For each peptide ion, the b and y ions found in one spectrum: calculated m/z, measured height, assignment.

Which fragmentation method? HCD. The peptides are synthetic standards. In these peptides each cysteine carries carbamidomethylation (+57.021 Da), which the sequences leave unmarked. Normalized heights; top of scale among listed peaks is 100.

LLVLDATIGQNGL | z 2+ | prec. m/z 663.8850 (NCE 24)
[
132.102,"30" y1;
189.123,"37" y2;
227.175,"100" b2;
303.166,"53" y3;
326.244,"69" b3;
431.225,"7" y4;
439.328,"25" b4;
488.246,"87" y5;
554.355,"33" b5;
601.330,"44" y6;
625.392,"30" b6;
702.378,"32" y7;
726.440,"42" b7;
773.415,"17" y8;
839.524,"24" b8;
888.442,"13" y9;
896.545,"7" b9;
1001.526,"21" y10;
1024.604,"12" b10;
1138.647,"10" b11;
1195.668,"18" b12
]

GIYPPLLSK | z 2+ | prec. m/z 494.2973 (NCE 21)
[
171.113,"18" b2;
327.713,"14" y6²⁺;
334.176,"20" b3;
409.245,"100" y7²⁺;
557.366,"13" y5;
654.419,"99" y6;
817.482,"46" y7
]

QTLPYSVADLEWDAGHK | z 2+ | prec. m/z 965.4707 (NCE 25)
[
147.113,"7" y1;
230.114,"36" b2;
343.198,"38" b3;
412.230,"9" y4;
527.257,"7" y5;
664.318,"7" y12²⁺;
713.337,"15" y6;
789.414,"5" b7;
794.376,"93" y14²⁺;
842.379,"7" y7;
850.918,"35" y15²⁺;
955.463,"25" y8;
975.478,"7" b9;
1070.490,"27" y9;
1141.527,"45" y10;
1240.596,"27" y11;
1327.628,"27" y12;
1490.691,"11" y13;
1587.744,"100" y14;
1589.748,"25" b14
]

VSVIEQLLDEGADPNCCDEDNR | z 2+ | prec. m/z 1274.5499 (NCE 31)
[
175.119,"3" y1;
286.176,"9" b3;
289.162,"18" y2;
399.260,"2" b4;
404.189,"3" y3;
528.303,"2" b5;
533.231,"9" y4;
648.258,"2" y5;
656.361,"7" b6;
769.445,"12" b7;
808.289,"7" y6;
968.320,"6" y7;
997.556,"2" b9;
1179.415,"100" y9;
1294.442,"15" y10;
1365.479,"6" y11;
1422.501,"19" y12;
1551.543,"9" y13;
1666.570,"11" y14;
1779.654,"8" y15;
1892.739,"2" y16
]

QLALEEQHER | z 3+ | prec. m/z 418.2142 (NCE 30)
[
175.119,"100" y1;
221.114,"31" y3²⁺;
242.150,"4" b2;
285.143,"3" y4²⁺;
304.162,"46" y2;
349.664,"16" y5²⁺;
414.186,"64" y6²⁺;
441.220,"93" y3;
470.728,"70" y7²⁺;
506.246,"44" y8²⁺;
569.279,"52" y4;
698.322,"69" y5;
827.364,"81" y6;
940.448,"9" y7
]

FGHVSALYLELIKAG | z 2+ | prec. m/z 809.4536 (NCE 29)
[
275.171,"72" y3;
342.156,"100" b3;
388.255,"19" y4;
438.224,"4" b8²⁺;
441.224,"44" b4;
494.766,"9" b9²⁺;
501.340,"7" y5;
528.257,"14" b5;
559.287,"27" b10²⁺;
599.294,"19" b6;
615.830,"14" b11²⁺;
630.382,"8" y6;
707.409,"32" y13²⁺;
712.378,"25" b7;
735.919,"5" y14²⁺;
736.419,"8" b13²⁺;
743.466,"7" y7;
771.938,"27" b14²⁺;
875.441,"29" b8;
906.529,"12" y8;
988.525,"20" b9;
1019.614,"7" y9;
1090.651,"8" y10;
1117.568,"51" b10;
1177.683,"43" y11;
1230.652,"40" b11;
1276.751,"15" y12;
1343.736,"25" b12
]

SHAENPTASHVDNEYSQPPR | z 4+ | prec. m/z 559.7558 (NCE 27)
[
175.119,"5" y1;
185.116,"9" y3²⁺;
225.098,"12" b2;
249.145,"1" y4²⁺;
272.172,"4" y2;
292.661,"3" y5²⁺;
296.135,"4" b3;
369.164,"3" b7²⁺;
369.224,"66" y3;
374.193,"2" y6²⁺;
425.178,"2" b4;
448.199,"2" b9²⁺;
497.215,"2" b14³⁺;
497.283,"18" y4;
516.728,"2" b10²⁺;
539.221,"13" b5;
566.263,"2" b11²⁺;
566.601,"1" y15³⁺;
580.580,"9" b16³⁺;
584.315,"51" y5;
623.776,"5" b12²⁺;
680.797,"17" b13²⁺;
714.829,"1" y12²⁺;
745.319,"100" b14²⁺;
747.378,"12" y6;
750.347,"6" y13²⁺;
826.850,"13" b15²⁺;
870.366,"5" b16²⁺;
876.421,"1" y7;
934.396,"3" b17²⁺
]